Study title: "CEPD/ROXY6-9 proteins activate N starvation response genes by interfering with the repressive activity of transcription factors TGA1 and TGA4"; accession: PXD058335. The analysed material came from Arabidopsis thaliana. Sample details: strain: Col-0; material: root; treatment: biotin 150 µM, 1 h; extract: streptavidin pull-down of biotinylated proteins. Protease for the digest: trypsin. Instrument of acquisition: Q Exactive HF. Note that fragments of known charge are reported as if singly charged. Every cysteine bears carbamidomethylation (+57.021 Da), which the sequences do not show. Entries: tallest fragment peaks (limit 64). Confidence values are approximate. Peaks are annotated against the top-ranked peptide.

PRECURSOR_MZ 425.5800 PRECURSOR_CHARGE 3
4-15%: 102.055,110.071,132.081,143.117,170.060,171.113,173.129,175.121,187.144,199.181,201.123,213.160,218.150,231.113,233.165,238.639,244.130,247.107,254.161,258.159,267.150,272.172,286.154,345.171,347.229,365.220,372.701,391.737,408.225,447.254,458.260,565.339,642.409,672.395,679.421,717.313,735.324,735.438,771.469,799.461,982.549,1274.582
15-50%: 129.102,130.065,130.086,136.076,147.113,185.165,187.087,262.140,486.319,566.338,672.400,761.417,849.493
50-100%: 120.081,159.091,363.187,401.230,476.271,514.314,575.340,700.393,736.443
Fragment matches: {"y4": 476.271, "imm W": 159.091, "b4": 514.314, "b5": 700.393, "y3": 363.187, "y5": 575.340, "b3": 401.230, "imm F": 120.081, "a4": 486.319, "y1": 147.113, "y2": 262.140, "y1-H2O": 129.102, "a5": 672.400, "y1-NH3": 130.086, "internal VI-CO": 185.165, "y6": 761.417, "b2": 254.161, "y6-NH3 2+": 372.701, "b6": 799.461, "internal VI": 213.160, "y4-H2O": 458.260, "a6": 771.469, "internal WV-CO": 258.159, "internal WV": 286.154, "y4 2+": 238.639, "y2-H2O": 244.130}
Proposed peptides: {"RPFLWVITDK": 0.99}
Precursor error: -0.1 ppm
Matched intensity: 67%
Bonds covered: 8 of 9
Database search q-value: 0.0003
Order not shown by the fragments: R1-P2